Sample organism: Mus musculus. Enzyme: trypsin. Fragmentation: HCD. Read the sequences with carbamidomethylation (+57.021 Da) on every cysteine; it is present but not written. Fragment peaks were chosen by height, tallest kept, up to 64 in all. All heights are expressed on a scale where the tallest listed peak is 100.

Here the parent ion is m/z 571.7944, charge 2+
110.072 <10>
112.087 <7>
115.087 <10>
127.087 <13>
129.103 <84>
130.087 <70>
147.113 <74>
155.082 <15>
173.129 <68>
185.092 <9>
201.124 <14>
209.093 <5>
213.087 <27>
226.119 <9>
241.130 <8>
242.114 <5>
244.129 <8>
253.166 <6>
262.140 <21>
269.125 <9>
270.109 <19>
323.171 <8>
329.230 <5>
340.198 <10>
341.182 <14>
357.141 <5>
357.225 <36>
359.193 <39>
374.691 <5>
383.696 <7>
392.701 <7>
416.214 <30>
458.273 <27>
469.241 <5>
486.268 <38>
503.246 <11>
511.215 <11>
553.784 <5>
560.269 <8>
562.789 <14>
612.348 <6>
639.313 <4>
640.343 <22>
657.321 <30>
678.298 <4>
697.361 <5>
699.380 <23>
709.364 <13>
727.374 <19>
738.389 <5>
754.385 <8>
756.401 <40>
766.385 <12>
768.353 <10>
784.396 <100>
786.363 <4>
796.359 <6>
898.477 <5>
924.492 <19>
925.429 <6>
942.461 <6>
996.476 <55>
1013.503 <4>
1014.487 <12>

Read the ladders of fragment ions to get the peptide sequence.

A precursor at m/z 571.7944 with charge 2+ means a neutral mass of 1141.574 Da.

Start at 19.018 (water plus a proton) and follow the y series from the C-terminus:
y1 147.113: +128.095 = K
y2 262.140: +115.027 = D
y3 359.193: +97.053 = P
y4 416.214: +57.021 = G
y5 503.246: +87.032 = S
y6 560.269: +57.023 = G
y7 657.321: +97.052 = P
y8 786.363: +129.042 = E
y9 942.461: +156.098 = R
MH+ exceeds the last y ion by 200.12, corresponding to a gap (could be L/I + S, or T + V, in either order)

Reading the b ions from the N-terminus, with a proton (1.007) as the start:
b2 201.124: +200.117 = a gap (could be L/I + S, or T + V, in either order)
b3 357.225: +156.101 = R
b4 486.268: +129.043 = E
b6 640.343: +154.075 = a gap (could be G + P, in either order)
b7 727.374: +87.031 = S
b8 784.396: +57.022 = G
b10 996.476: +212.080 = a gap (could be D + P, in either order)
Delta (MH+ - H2O - last b): 128.09 = K

That gives [200.117]REPGSGPDK; these steps do not settle the rest.

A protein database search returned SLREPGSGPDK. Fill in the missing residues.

The gap of 200.117 is SL, calculated 200.116.
Total: 1141.573 Da calculated, 1141.574 Da from the precursor.

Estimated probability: 0.99
Explained peaks: 147.11 = y1, 262.14 = y2, 359.19 = y3, 416.21 = y4, 503.25 = y5, 560.27 = y6, 657.32 = y7, 786.36 = y8, 942.46 = y9, 201.12 = b2, 357.23 = b3, 486.27 = b4, 640.34 = b6, 727.37 = b7, 784.40 = b8, 392.70 = b8++, 996.48 = b10, 129.10 = y1-H2O, 130.09 = y1-NH3, 244.13 = y2-H2O, 341.18 = y3-H2O, 639.31 = y7-H2O, 768.35 = y8-H2O, 340.20 = b3-NH3, 469.24 = b4-NH3, 709.36 = b7-H2O, 766.39 = b8-H2O, 383.70 = b8-H2O++, 173.13 = a2, 329.23 = a3, 458.27 = a4, 612.35 = a6, 699.38 = a7, 756.40 = a8, 562.79 = precursor-H2O++, 127.09 = int. PG-CO, 155.08 = int. PG, 185.09 = int. PD-CO, 213.09 = int. PD, 242.11 = int. PGS, 270.11 = int. GPD, 357.14 = int. SGPD, 511.22 = int. PGSGPD, 112.09 = imm. R-NH3